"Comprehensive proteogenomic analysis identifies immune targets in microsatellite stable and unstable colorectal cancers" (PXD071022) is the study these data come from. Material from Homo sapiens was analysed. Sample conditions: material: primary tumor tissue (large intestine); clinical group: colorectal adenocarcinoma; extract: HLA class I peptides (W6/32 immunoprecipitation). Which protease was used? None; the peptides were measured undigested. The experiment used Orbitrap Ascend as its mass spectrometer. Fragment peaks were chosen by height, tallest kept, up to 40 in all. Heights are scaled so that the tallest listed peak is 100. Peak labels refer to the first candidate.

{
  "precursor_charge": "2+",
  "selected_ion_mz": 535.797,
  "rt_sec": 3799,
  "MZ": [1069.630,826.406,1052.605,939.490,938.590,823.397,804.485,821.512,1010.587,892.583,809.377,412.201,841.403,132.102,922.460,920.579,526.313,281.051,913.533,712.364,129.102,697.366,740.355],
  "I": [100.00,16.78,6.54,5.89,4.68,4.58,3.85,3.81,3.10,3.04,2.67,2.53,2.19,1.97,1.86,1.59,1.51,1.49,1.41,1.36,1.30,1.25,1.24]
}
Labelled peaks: 132.10: y1, 697.37: b6, 826.41: b7, 939.49: b8, 809.38: b7-NH3, 922.46: b8-NH3
Peptide call: NPTRVEEII
Probability: 0.90
Close rivals: n/a
Mods: none; Share of listed intensity explained: 17%; Backbone bonds with an ion: 3 of 8; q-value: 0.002; Protein's organism: Homo sapiens; Observed mass: 1069.579 Da; Order not shown by the fragments: N1-E6